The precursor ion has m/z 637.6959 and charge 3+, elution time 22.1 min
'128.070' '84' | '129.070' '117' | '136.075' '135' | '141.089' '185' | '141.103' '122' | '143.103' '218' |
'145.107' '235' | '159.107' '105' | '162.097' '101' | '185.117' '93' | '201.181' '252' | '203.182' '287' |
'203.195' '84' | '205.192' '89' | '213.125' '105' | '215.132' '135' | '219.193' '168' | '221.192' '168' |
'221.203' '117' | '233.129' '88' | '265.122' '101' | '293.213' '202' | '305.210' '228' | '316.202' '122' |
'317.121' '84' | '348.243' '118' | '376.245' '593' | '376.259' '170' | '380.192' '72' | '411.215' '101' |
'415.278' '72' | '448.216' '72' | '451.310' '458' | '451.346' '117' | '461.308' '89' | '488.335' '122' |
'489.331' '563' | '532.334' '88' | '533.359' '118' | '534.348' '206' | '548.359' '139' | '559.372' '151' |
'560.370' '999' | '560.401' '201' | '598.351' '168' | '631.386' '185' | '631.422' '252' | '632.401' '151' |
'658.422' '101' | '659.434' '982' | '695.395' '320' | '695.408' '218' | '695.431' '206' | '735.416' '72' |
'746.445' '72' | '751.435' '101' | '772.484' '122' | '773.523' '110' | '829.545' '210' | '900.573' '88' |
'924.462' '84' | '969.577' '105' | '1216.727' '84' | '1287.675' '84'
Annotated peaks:
* 305.210 = tag ion
* 348.243 = a1
* 376.245 = b1
* 451.310 = y1
* 489.331 = b2
* 534.348 = y2-CH4SO
* 560.370 = b3
* 598.351 = y2
* 659.434 = b4
* 695.408 = y3
* 829.545 = b6
* 900.573 = b7
* 924.462 = y5
* 969.577 = b8-H2O
Assignment: [iTRAQ8plex]-AIAVIGASNDPM[Oxidation]K[iTRAQ8plex]
Estimated confidence: 99%
Runners-up: none in contention
PTMs: an iTRAQ 8-plex tag on the N-terminus, oxidation on M12 and an iTRAQ 8-plex tag on K13; Explained intensity: 43%; Bond coverage: 10 of 12; Species: Thermococcus eurythermalis; Neutral mass: 1910.066 Da

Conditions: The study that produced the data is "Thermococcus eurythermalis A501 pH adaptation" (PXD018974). The sample was sourced from Thermococcus eurythermalis. Conditions of this sample: strain: A501; material: cells; medium: Thermococcales rich medium; time: mid-exponential phase; mixed conditions: pH 4, pH 7 (control), pH 9; genome: CP008887-CP008888. Cleavage enzyme: trypsin. Spectra were acquired on TripleTOF 5600.